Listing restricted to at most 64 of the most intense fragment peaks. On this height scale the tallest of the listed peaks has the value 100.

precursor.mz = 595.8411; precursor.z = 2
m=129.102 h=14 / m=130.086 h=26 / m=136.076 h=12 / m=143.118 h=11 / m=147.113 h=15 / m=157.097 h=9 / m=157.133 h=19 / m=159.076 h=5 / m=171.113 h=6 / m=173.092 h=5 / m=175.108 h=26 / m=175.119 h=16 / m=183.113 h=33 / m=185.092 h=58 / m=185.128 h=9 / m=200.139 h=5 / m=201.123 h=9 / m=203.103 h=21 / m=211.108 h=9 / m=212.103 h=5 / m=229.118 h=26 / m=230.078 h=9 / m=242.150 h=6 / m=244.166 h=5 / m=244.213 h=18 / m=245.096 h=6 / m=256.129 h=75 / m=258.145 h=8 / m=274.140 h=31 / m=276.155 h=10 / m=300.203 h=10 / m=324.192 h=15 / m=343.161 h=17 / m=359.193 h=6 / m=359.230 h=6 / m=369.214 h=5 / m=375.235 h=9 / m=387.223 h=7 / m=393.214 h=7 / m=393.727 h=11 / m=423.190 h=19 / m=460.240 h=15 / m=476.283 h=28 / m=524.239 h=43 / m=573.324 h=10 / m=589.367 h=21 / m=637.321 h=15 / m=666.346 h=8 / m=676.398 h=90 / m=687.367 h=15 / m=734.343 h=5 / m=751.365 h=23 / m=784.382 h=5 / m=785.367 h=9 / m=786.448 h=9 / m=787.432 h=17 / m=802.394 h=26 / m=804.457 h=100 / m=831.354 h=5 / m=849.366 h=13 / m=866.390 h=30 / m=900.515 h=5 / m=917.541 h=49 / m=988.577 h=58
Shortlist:
  TTALQSITSLR [firm]
Modifications: none
Molecular formula: C50H91N15O18
Calculated monoisotopic mass: 1189.6667 Da
Mass error: +0.8 ppm
Share of listed intensity explained: 60%
Cleavages seen: 8 of 10
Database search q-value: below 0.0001
Protein match: Adapter-related protein complex 3 (AP-3) subunit, putative (EHI_083430, B1N424)
Observed mass: 1189.668 Da
Interpreted peaks: 175.119 (y1), 375.235 (y3), 476.283 (y4), 589.367 (y5), 676.398 (y6), 804.457 (y7), 917.541 (y8), 988.577 (y9), 203.103 (b2), 274.140 (b3), 387.223 (b4), 786.448 (y7-H2O), 787.432 (y7-NH3), 393.727 (y7-H2O++), 900.515 (y8-NH3), 185.092 (b2-H2O), 256.129 (b3-H2O), 369.214 (b4-H2O), 175.108 (a2), 359.230 (a4), 157.133 (int. AL-CO), 173.092 (int. TA), 183.113 (int. SI-H2O), 185.128 (int. AL), 201.123 (int. SI), 242.150 (int. LQ)

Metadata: Sample source (organism): Entamoeba histolytica HM-1:IMSS. Sample conditions: strain: HM-1:IMSS; material: trophozoites; genotype: HA-EhRacM overexpression; treatment: DSP crosslinking; medium: BIS medium; extract: anti-HA co-immunoprecipitation eluate. Digestion protease: trypsin. Which instrument? Orbitrap Fusion Lumos.